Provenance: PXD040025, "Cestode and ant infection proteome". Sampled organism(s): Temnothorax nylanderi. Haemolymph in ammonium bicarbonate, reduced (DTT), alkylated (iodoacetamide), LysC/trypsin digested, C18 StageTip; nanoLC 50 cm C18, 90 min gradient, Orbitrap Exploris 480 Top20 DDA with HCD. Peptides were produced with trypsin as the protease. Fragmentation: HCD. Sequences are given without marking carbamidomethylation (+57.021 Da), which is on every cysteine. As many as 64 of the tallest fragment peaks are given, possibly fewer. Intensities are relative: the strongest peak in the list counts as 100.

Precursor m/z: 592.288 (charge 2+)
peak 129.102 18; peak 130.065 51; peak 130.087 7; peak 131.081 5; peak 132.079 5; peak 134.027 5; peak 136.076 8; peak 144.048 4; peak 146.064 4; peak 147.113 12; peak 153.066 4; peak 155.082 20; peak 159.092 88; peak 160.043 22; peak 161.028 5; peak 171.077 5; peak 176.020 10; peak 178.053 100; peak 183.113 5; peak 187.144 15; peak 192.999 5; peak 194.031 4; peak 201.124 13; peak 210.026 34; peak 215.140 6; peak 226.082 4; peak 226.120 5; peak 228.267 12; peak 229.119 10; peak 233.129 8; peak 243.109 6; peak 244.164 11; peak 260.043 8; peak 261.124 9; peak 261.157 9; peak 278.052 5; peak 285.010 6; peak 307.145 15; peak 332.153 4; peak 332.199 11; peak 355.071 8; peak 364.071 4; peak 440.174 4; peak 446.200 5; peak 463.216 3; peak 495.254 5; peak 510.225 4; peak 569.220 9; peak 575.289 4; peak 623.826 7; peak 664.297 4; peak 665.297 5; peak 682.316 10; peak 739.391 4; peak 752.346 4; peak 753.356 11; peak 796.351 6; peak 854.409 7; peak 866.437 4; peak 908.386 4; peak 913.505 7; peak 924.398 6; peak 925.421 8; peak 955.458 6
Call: LDTTADFICK, 90%
PTMs: only the fixed ones
Chemical formula: C51H82N12O18S
Monoisotopic mass: 1182.5591 Da
Share of listed intensity explained: 15%
Backbone bonds with an ion: 5 of 9
Measured neutral mass: 1182.561 Da
Fragment assignments: y(1)-H2O = 129.102 | y(1)-NH3 = 130.087 | y(1) = 147.113 | a(2) = 201.124 | b(2) = 229.119 | y(2) = 307.145 | y(5)-NH3 = 665.297 | y(6) = 753.356 | y(7) = 854.409 | y(8) = 955.458